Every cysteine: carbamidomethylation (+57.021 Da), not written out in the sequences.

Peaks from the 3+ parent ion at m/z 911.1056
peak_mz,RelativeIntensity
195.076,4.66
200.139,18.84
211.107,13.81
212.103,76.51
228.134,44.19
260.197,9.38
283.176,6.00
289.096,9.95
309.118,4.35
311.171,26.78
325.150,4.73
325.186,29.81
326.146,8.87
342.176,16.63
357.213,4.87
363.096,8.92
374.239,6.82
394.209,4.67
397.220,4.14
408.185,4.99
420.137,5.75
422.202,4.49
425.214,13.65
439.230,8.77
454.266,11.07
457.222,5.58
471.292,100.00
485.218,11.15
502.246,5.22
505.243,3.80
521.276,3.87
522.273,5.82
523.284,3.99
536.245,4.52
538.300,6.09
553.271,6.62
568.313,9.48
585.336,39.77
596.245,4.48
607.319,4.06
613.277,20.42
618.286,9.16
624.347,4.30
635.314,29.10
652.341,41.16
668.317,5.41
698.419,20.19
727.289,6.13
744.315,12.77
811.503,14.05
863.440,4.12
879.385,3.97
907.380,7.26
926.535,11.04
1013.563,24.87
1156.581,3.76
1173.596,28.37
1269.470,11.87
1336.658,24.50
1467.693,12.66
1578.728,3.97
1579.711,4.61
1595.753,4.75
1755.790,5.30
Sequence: NLNPNVPNLCQMYCSDLLNPNLK (0.99)
Modified residues: only the fixed ones
Theoretical neutral mass: 2730.2928 Da
Precursor mass error: +0.8 ppm
Explained intensity: 86%
Bonds covered: 19 of 22
Order not fixed by the main ion series: N1-L2, P7-N8, L22-K23
Peak labels: 200.14 = a2 | 211.11 = b2-NH3 | 212.10 = internal-NP | 228.13 = b2 | 260.20 = y2 | 289.10 = internal-CQ | 311.17 = internal-PNV | 325.15 = b3-NH3 | 325.19 = internal-LNP | 326.15 = internal-NPN | 342.18 = b3 | 357.21 = y3-NH3 | 363.10 = internal-CSD | 374.24 = y3 | 420.14 = internal-CQM | 422.20 = b4-NH3 | 425.21 = internal-NPNV | 439.23 = b4 | 454.27 = y4-NH3 | 471.29 = y4 | 485.22 = internal-PNLC | 536.25 = b5-NH3 | 553.27 = b5 | 568.31 = y5-NH3 | 585.34 = y5 | 613.28 = internal-PNLCQ | 624.35 = a6 | 635.31 = b6-NH3 | 652.34 = b6 | 698.42 = y6 | 744.32 = internal-PNLCQM | 811.50 = y7 | 863.44 = b8 | 926.54 = y8 | 1013.56 = y9 | 1173.60 = y10 | 1336.66 = y11 | 1467.69 = y12 | 1578.73 = y13-NH3 | 1595.75 = y13 | 1755.79 = y14

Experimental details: The sample was sourced from Ovis aries. Sample conditions: strain: hair sheep. Proteins were digested with trypsin. The experiment used Q Exactive Plus as its mass spectrometer.